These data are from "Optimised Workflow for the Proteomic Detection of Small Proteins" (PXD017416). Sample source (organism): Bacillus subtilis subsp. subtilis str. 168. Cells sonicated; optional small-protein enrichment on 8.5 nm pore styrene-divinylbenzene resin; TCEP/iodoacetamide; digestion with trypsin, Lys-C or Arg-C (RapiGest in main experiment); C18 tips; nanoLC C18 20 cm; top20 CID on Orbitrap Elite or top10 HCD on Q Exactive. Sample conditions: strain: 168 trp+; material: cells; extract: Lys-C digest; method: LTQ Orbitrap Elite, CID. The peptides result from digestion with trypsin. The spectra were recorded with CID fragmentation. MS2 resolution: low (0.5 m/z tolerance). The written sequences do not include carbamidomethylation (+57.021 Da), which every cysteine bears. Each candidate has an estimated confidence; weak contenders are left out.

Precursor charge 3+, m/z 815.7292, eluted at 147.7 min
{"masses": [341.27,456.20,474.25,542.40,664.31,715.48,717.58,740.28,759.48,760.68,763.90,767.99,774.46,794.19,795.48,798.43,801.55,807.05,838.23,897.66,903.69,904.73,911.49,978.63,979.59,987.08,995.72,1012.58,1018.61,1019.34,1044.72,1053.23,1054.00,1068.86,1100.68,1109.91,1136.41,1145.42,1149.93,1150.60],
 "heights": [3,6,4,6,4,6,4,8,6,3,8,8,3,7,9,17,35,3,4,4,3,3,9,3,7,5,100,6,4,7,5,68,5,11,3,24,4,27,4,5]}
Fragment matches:
y6: 798.43
y7 +L: 911.49
y8 +T: 1012.58
y13^2: 838.23
y14^2 +M: 903.69
y16^2 +PS: 995.72
y17^2 +D: 1053.23
y18^2 +L: 1109.91
y19^2 +A: 1145.42
b3 +(+43.01)-LAL: 341.27
b12^2: 717.58
b13^2 +T: 767.99
b18^2: 1068.86
Suggested sequence: (+43.01)-LALDPSMYRDDLTLEEMVYK (80%)